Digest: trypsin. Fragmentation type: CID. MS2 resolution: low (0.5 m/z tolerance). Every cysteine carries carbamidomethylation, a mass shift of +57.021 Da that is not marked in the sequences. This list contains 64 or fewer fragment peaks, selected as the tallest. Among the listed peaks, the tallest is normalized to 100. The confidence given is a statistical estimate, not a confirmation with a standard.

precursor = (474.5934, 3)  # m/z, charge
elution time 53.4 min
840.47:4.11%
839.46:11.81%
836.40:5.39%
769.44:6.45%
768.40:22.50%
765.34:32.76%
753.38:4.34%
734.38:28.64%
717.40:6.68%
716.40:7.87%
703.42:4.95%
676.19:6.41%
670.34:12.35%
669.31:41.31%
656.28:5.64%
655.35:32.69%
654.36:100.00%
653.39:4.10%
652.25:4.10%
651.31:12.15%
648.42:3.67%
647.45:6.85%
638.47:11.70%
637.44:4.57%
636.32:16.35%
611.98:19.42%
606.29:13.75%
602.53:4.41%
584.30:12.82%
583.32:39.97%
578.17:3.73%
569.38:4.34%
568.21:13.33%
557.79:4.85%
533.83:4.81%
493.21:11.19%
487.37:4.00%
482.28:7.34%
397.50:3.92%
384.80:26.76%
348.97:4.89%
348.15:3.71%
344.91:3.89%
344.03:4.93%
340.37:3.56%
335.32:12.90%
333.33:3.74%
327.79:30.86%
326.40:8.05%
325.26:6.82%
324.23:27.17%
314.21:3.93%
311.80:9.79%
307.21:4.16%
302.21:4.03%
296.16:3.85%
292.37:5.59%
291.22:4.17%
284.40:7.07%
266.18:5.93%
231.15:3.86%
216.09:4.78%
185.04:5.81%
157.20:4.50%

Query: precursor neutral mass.
1420.758 Da [(m/z − 1.00728) × 3].

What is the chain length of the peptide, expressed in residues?
The peptide has 12 residues.

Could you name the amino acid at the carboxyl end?
Lysine (K)

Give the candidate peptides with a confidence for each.
AQRPDTVALWHK
How sure: very strong

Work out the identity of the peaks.
y5 = 654.36, b6 = 669.31, y4 = 583.32, y5 13C = 655.35, y5²⁺ = 327.79, y8³⁺ = 324.23, b7²⁺ = 384.80, b7 = 768.40, y10²⁺ = 611.98, y5-H2O = 636.32, b5 = 568.21, b6²⁺ = 335.32, y4 13C = 584.30, b6 13C = 670.34, b6-H2O = 651.31, b8 = 839.46, b11²⁺ = 638.47, b6-H2O²⁺ = 326.40, b7 13C = 769.44, y2-H2O = 266.18, y9²⁺ = 533.83, y5-H2O 13C = 637.44, b5 13C = 569.38, y6 = 753.38, b8 13C = 840.47